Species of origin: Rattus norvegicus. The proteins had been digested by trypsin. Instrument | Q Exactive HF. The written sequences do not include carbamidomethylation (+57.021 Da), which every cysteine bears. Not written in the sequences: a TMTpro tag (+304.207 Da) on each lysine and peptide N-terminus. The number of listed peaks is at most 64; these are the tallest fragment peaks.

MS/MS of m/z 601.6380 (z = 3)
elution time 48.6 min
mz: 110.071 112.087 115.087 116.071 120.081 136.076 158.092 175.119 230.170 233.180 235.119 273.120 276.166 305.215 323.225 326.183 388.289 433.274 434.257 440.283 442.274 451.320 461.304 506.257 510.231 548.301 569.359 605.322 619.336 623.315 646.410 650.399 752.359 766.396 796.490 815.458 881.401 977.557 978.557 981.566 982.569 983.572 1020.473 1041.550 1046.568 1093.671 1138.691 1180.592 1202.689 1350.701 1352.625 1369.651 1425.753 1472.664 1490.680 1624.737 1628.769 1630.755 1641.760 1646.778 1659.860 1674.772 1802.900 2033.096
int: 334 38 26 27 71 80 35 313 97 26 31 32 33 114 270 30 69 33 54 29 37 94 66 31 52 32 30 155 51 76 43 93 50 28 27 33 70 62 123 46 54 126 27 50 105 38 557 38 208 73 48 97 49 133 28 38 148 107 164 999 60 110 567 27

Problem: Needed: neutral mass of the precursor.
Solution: The neutral mass is 1801.892 Da, from (m/z − 1.00728) × 3.

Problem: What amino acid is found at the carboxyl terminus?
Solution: Arginine (R)

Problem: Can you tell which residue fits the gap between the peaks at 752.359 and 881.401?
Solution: The distance between the peaks is 129.042, which fits the residue mass of glutamate (E), 129.043.

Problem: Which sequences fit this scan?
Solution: EGQFREELGYDR (0.99)

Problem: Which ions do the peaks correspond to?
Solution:
112.087  imm R-NH3
120.081  imm F
136.076  imm Y
158.092  y1-NH3+
175.119  y1+
273.120  y2-NH3+
305.215  cleaved tag
434.257  b1+
510.231  y4+
619.336  b3+
623.315  y5+
752.359  y6+
881.401  y7+
1020.473  y8-NH3+
1180.592  b7+
1350.701  b9+
1352.625  y11-NH3+
1369.651  y11+
1802.900  precursor+

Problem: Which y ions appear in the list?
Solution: y1, y4, y5, y6, y7 and y11.